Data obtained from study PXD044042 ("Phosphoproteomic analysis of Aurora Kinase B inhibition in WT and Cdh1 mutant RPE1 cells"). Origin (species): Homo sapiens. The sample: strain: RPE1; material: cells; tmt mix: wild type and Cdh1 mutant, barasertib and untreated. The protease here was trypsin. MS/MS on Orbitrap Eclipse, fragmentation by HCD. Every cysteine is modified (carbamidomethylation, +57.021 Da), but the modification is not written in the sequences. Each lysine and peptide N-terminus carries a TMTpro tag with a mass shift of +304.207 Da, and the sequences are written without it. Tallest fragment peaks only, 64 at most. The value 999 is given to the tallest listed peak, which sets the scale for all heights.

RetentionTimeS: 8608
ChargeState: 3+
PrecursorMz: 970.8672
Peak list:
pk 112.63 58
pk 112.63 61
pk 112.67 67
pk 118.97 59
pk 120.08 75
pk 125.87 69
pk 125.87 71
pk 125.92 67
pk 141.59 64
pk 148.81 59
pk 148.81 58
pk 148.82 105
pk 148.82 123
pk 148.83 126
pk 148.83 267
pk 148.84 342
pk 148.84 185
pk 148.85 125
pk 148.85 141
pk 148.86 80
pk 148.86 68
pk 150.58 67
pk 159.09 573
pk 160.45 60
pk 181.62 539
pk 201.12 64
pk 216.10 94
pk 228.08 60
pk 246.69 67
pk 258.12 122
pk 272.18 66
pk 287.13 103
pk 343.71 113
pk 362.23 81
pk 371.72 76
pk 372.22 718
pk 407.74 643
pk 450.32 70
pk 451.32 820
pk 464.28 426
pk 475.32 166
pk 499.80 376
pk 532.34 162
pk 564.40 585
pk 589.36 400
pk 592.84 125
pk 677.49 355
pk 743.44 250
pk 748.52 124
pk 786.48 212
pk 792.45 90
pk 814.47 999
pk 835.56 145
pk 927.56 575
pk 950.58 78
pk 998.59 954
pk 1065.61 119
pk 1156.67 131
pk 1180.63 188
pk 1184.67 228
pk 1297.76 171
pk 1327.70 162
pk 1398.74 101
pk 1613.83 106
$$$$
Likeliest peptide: GLGGPGAIAWISQAFDDDSALLK 0.99
Modifications: only the fixed ones | Error: +0.5 ppm | Intensity explained: 59% | Cleavages seen: 20 of 22 | Neutral mass: 2909.580 Da
Peaks accounted for: y1 +K at 451.32, y2 +L at 564.40, y3 +L at 677.49, y4 +A at 748.52, y5 +S at 835.56, y6 +D at 950.58, y7 +D at 1065.61, y8 +D at 1180.63, y9 +F at 1327.70, y10 +A at 1398.74, y12 +SQ at 1613.83, b1 +G at 362.23, b2 +L at 475.32, b3 +G at 532.34, b4 +G at 589.36, b6 +PG at 743.44, b7 +A at 814.47, b8 +I at 927.56, b9 +A at 998.59, b10 +W at 1184.67, b11 +I at 1297.76, a7 at 786.48, a10 at 1156.67, IS internal at 201.12, SQ internal at 216.10, AW internal at 258.12, SQA internal at 287.13, imm. F at 120.08, imm. W at 159.09